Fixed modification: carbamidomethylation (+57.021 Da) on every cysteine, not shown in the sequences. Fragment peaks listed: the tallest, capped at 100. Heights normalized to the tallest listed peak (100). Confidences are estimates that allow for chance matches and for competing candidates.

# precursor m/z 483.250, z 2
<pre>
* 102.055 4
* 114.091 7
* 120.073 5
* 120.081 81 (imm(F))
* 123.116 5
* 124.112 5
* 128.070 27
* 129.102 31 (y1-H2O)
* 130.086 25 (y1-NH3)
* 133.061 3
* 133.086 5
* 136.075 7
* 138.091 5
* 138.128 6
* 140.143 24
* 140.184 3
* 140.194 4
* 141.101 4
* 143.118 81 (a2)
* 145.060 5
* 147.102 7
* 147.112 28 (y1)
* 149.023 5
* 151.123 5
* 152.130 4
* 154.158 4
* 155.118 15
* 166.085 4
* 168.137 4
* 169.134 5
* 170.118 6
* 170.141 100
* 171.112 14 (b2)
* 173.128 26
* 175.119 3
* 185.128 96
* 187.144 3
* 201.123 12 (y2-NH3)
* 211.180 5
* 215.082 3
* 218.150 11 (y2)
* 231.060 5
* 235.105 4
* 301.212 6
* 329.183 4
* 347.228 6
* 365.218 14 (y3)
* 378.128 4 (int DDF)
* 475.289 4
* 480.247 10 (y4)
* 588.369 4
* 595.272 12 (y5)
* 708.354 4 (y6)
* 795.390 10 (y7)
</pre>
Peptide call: GLSLDDFAK
Posterior probability: 99%
Modifications: none; Backbone bonds with an ion: 7 of 8; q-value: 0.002; Protein match: Malate dehydrogenase (A0A7I4YWY3); Protein positions: 307-315; Protein's organism: Haemonchus contortus; Measured neutral mass: 964.485 Da; Peptide ends: one end was not made by the enzyme; Residues whose order the peaks leave open: G1-L2

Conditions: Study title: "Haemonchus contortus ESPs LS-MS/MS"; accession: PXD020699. Organism(s): Haemonchus contortus. Recorded for this sample: material: excretory-secretory products. enzyme=trypsin. The instrument in this experiment was Q Exactive; ions were fragmented by HCD.